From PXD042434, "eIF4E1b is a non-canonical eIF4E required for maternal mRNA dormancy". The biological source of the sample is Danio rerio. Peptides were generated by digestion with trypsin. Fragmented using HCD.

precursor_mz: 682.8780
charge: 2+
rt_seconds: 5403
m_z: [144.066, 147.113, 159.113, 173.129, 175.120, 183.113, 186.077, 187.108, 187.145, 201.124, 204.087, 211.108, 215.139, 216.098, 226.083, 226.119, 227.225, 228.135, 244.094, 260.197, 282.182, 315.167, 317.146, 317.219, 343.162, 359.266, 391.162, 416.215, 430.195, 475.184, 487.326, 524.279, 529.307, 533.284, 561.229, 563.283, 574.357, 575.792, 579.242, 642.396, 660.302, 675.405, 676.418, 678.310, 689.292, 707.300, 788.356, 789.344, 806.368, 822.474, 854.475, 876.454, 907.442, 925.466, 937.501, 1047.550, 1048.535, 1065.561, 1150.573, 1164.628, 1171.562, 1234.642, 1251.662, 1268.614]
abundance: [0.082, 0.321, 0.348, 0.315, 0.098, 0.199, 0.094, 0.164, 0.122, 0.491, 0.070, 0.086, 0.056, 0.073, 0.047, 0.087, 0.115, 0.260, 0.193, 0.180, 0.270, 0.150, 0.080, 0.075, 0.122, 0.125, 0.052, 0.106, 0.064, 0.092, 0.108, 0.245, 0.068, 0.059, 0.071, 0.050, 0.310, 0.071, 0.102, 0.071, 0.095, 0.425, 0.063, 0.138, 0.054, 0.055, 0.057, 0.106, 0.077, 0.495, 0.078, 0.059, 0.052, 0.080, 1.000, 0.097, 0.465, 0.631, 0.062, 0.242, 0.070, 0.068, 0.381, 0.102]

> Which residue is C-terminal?
K, lysine.

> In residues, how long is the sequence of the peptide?
It contains 12 residues.

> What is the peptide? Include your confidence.
1) ISVQDFTSQVIK	99%

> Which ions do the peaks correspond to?
y1 147.113, internal SV-CO 159.113, a2 173.129, b2-H2O 183.113, internal SV 187.108, b2 201.124, internal SQ 216.098, internal VQ 228.135, internal QD 244.094, y2 260.197, b3-H2O 282.182, internal SVQ 315.167, internal TSQ 317.146, internal VQD 343.162, y3 359.266, internal QDF 391.162, internal TSQV 416.215, internal SVQD 430.195, y4 487.326, y9-H2O²⁺ 524.279, y9²⁺ 533.284, y5 574.357, y6 675.405, y7 822.474, y8 937.501, y9-H2O 1047.550, y9-NH3 1048.535, y9 1065.561, y10 1164.628, y11-NH3 1234.642, y11 1251.662

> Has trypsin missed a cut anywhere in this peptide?
There are none.

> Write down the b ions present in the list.
b2.

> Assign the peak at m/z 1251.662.
For m/z 1251.662, the assignment is y11: the last 11 residues (SVQDFTSQVIK), charge 1+.